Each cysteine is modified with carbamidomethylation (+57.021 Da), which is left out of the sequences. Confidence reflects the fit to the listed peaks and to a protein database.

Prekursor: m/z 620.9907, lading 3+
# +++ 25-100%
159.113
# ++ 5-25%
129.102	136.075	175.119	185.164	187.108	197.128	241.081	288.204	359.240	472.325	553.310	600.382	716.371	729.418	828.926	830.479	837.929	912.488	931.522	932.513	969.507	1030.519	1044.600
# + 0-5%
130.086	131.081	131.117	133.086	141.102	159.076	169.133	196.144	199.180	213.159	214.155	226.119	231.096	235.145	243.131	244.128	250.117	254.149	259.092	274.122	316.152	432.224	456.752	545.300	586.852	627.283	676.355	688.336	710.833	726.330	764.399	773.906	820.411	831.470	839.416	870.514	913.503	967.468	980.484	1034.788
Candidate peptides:
#1 SVEEEDKLTTEQLAIR - 99%
Modified residues: none
Formula: C78H133N21O31
Theoretical neutral mass: 1859.9476 Da
Error: +1.4 ppm
Bonds covered: 12 of 15
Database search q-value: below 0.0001
Protein match: 26S proteasome non-ATPase regulatory subunit 14 (TRIADDRAFT_32120, B3SA12)
Neutral mass: 1859.950 Da
Explained peaks: 159.113 a2, 187.108 b2, 175.119 y1, 931.522 y8, 359.240 y3, 837.929 y14++, 472.325 y4, 830.479 y7, 1044.600 y9, 600.382 y5, 828.926 y14-H2O++, 729.418 y6, 241.081 int. EE-H2O, 288.204 y2, 913.503 y8-H2O, 231.096 int. TE, 244.128 int. DK, 259.092 int. EE, 316.152 b3, 764.399 y13-H2O++, 586.852 y10++
Another precursor seems to contribute: SALGPVYPPSPR, charge 2, m/z 620.84; its peaks: 159.076 b2, 553.310 y5, 716.371 y6, 912.488 y8, 969.507 b10

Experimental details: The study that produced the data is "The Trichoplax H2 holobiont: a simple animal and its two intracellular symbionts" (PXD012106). This one is from Trichoplax sp. H2. The digesting enzyme was trypsin. Instrument: Q Exactive, HCD.